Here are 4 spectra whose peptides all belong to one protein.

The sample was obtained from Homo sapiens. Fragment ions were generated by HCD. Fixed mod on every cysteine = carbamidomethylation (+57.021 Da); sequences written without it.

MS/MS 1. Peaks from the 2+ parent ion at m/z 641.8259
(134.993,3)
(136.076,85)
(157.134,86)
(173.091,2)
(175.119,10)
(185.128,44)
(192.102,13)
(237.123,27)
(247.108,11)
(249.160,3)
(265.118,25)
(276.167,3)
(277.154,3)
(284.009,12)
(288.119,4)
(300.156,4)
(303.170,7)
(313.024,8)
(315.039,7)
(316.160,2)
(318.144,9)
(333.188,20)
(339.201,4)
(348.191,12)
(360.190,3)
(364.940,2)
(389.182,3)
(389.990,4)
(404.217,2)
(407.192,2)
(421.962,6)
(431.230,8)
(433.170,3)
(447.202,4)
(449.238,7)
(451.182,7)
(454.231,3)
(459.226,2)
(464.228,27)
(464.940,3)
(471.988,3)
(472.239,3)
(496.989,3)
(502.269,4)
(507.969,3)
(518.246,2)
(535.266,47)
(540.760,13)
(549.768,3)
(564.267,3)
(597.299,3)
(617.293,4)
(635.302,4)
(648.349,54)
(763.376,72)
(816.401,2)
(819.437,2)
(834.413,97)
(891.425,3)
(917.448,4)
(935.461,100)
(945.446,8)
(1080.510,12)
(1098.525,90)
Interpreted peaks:
- y1 +R, 175.119
- y2 +T, 276.167
- y3 +G, 333.188
- y4 +M, 464.228
- y5 +A, 535.266
- y6 +L, 648.349
- y7 +D, 763.376
- y8 +A, 834.413
- y9 +T, 935.461
- y10 +Y, 1098.525
- y10^2, 549.768
- b2 +AI, 185.128
- b3 +Y, 348.191
- b4 +T, 449.238
- b6 +AD, 635.302
- y3-17, 316.160
- y4-17, 447.202
- y8-18, 816.401
- y9-18, 917.448
- y9-18^2, 459.226
- y10-18, 1080.510
- y10-18^2, 540.760
- y11-18^2, 597.299
- b4-18, 431.230
- b5-18, 502.269
- b6-18, 617.293
- a2, 157.134
- int TA, 173.091
- int YT-28, 237.123
- int YT-18, 247.108
- int IY-28, 249.160
- int YT, 265.118
- int IY, 277.154
- int TAD, 288.119
- int ADL, 300.156
- int YTAD, 451.182
- Y immonium, 136.076
Shortlist:
  AIYTADLAMGTR - 99%

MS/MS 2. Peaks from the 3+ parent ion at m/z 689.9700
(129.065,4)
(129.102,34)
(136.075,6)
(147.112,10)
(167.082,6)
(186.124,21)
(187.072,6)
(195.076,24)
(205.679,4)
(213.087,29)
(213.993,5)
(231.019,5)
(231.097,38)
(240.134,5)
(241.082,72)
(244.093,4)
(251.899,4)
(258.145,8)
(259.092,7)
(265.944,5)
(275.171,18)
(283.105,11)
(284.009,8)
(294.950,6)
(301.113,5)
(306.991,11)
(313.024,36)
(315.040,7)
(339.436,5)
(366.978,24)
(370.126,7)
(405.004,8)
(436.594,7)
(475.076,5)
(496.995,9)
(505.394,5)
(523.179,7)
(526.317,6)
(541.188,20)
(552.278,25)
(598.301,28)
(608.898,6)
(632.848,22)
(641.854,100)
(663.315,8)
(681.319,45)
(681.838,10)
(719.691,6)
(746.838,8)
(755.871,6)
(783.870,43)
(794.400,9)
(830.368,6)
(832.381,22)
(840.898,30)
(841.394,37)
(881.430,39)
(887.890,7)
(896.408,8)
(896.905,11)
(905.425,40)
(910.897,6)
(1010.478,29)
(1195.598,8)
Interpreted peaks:
- y1 +K, 147.112
- y2 +Q, 275.171
- y4 +NY, 552.278
- y5 +E, 681.319
- y6 +L, 794.400
- y7 +S, 881.430
- y8 +E, 1010.478
- y10 +GK, 1195.598
- y10^2, 598.301
- y14^2, 783.870
- y15^2 +N, 840.898
- y16^2 +E, 905.425
- b2 +EE, 259.092
- y1-18, 129.102
- y2-17, 258.145
- y5-18, 663.315
- y13-17^2, 746.838
- y15-17^2, 832.381
- y16-18^2, 896.408
- y16-17^2, 896.905
- b2-18, 241.082
- b3-18, 370.126
- b5-18, 541.188
- a2, 231.097
- int GK, 186.124
- int GE, 187.072
- int EN, 244.093
- int ENG-18, 283.105
- int ENG, 301.113
- Y immonium, 136.075
- y15^2 iso1, 841.394
Shortlist:
  EEENGQGEGKESLENYQK - 90%

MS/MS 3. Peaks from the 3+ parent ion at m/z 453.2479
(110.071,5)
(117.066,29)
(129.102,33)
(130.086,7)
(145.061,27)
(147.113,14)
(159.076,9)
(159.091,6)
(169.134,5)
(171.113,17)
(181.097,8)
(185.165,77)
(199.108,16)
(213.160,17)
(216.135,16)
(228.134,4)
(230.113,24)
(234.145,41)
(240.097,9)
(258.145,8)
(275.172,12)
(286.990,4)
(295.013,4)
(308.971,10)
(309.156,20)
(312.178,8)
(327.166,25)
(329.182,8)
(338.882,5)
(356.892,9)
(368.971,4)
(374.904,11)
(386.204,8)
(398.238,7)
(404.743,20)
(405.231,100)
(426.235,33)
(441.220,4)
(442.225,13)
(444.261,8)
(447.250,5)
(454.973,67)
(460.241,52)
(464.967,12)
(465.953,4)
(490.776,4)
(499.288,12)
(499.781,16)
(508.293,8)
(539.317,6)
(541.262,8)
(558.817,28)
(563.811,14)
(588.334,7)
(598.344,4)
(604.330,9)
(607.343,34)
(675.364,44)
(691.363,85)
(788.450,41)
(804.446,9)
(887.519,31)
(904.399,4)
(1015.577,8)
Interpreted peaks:
- y1 +K, 147.113
- y2 +S, 234.145
- y4 +PE, 460.241
- y5 +K, 588.334
- y6 +S, 675.364
- y7 +I, 788.450
- y8 +V, 887.519
- y8^2, 444.261
- y9 +Q, 1015.577
- y9^2, 508.293
- y10^2 +T, 558.817
- y11^2 +P, 607.343
- y11^3, 405.231
- b2 +GS, 145.061
- y1-18, 129.102
- y1-17, 130.086
- y2-18, 216.135
- y4-18, 442.225
- y6-18^2, 329.182
- y9-18^2, 499.288
- y9-17^2, 499.781
- a2, 117.066
- precursor-18^3, 447.250
- int PTQ-18, 309.156
- int PTQ, 327.166
- int PTQV, 426.235
- int PTQVI, 539.317
Shortlist:
  GSPTQVISKPESK - 99%

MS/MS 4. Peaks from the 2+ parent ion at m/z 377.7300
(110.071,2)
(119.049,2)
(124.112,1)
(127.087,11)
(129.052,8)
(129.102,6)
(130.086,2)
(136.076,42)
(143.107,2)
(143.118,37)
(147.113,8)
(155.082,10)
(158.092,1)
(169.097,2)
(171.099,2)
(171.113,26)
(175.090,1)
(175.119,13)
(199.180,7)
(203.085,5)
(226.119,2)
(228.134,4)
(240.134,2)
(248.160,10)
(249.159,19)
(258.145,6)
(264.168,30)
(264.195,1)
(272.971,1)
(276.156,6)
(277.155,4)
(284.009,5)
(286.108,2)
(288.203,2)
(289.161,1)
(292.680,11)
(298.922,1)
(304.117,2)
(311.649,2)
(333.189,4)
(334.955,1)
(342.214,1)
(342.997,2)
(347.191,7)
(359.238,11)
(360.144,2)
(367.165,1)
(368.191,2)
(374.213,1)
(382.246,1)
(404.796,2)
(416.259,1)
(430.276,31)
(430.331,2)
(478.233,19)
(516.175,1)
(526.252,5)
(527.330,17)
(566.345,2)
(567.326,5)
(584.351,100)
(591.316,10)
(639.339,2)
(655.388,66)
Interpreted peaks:
- y1 +R, 175.119
- y2 +L, 288.203
- y3 +A, 359.238
- y4 +A, 430.276
- y5 +P, 527.330
- y5^2, 264.168
- y6 +G, 584.351
- y6^2, 292.680
- y7 +A, 655.388
- b2 +VA, 171.113
- b3 +G, 228.134
- y1-17, 158.092
- y3-17, 342.214
- y6-17, 567.326
- a2, 143.118
- int GP-28, 127.087
- int GP, 155.082
- int PA, 169.097
- int AGP, 226.119
- int PAA, 240.134
Shortlist:
  VAGPAALR - 99%

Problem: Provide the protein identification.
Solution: TERF1-interacting nuclear factor 2 (TINF2, Q9BSI4).

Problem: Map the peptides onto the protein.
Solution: VAGPAALR (6-13), GSPTQVISKPESK (294-306), AIYTADLAMGTR (310-321), EEENGQGEGKESLENYQK (398-415).

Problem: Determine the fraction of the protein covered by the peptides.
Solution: The coverage comes to 51 of 451 residues, or 11%.